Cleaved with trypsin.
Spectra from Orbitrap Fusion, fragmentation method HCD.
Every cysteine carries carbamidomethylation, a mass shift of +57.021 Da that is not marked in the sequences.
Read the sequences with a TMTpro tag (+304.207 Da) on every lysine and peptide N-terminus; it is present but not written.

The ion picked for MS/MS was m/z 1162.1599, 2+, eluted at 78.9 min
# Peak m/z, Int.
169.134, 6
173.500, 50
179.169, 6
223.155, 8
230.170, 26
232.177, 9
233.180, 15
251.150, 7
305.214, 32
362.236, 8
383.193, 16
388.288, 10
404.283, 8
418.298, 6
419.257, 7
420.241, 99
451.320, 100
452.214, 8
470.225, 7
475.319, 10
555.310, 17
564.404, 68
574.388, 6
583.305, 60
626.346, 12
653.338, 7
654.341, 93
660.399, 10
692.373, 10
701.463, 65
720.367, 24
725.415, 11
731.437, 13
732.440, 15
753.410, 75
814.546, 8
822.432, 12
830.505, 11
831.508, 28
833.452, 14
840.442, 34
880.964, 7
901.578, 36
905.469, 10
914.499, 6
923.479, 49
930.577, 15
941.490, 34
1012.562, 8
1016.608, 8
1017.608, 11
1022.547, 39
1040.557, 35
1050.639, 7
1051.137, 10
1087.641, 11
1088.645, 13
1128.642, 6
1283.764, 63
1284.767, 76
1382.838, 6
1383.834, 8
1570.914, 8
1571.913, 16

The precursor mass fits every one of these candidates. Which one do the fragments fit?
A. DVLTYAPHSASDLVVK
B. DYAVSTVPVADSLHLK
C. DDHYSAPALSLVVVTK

DYAVSTVPVADSLHLK (B). Matching b and y ions: 2 for A, 17 for B and 3 for C.

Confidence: firm, 99%
Ions assigned: 223.155 = int. LH-CO, 251.150 = int. LH, 305.214 = intact tag, 383.193 = int. PVAD, 420.241 = b1+, 451.320 = y1+, 470.225 = int. PVADS, 555.310 = a2+, 564.404 = y2+, 583.305 = b2+, 626.346 = a3+, 654.341 = b3+, 701.463 = y3+, 725.415 = a4+, 753.410 = b4+, 814.546 = y4+, 822.432 = b5-H2O+, 840.442 = b5+, 901.578 = y5+, 923.479 = b6-H2O+, 941.490 = b6+, 1012.562 = a7+, 1016.608 = y6+, 1022.547 = b7-H2O+, 1040.557 = b7+, 1087.641 = y7+, 1088.645 = y7+ isotope, 1283.764 = y9+, 1284.767 = y9+ isotope, 1382.838 = y10+, 1383.834 = y10+ isotope, 1570.914 = y12+, 1571.913 = y12+ isotope